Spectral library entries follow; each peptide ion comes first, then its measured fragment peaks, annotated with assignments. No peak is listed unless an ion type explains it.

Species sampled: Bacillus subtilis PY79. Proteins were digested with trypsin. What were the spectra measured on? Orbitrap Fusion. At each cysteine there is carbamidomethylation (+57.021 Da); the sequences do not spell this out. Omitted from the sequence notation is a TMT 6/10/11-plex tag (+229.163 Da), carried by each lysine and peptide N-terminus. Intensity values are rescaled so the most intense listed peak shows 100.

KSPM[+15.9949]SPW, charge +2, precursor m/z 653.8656
159.092:6.2 [immonium W]
205.098:16.0 [y1+]
230.171:63.5 [intact tag]
302.151:100.0 [y2+]
389.183:9.3 [y3+]
503.295:9.8 [b5++]
559.435:38.1 [a1+]
587.430:38.9 [b1+]
646.467:14.3 [a2+]
656.453:10.6 [b2-H2O+]
674.462:60.5 [b2+]
743.520:23.1 [a3+]
854.552:26.2 [b4-CH4SO+]
918.557:26.9 [b4+]
941.585:92.1 [b5-CH4SO+]
P(correct): 0.99